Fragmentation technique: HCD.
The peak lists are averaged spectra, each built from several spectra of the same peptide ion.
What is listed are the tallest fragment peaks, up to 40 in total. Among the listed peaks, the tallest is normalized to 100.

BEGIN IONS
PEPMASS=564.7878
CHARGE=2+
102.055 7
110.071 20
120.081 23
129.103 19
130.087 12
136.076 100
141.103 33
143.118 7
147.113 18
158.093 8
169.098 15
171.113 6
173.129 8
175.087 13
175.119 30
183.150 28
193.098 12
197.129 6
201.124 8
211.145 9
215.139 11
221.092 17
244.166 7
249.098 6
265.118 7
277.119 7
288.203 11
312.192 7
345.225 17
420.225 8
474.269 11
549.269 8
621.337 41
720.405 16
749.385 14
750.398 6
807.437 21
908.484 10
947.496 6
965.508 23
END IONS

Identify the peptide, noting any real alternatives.
YGTSVFEGIR
Estimated confidence: 0.99

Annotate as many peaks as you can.
102.06 -> immonium E, 120.08 -> immonium F, 136.08 -> immonium Y, 143.12 -> internal GI-CO, 158.09 -> y1-NH3, 171.11 -> internal GI, 175.12 -> y1, 193.10 -> a2, 221.09 -> b2, 277.12 -> internal FE, 288.20 -> y2, 345.23 -> y3, 474.27 -> y4, 621.34 -> y5, 720.41 -> y6, 807.44 -> y7, 908.48 -> y8, 947.50 -> y9-H2O, 965.51 -> y9

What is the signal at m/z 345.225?
The signal at m/z 345.225 is annotated y3: the last 3 residues (GIR), charge 1+.

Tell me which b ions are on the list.
b2.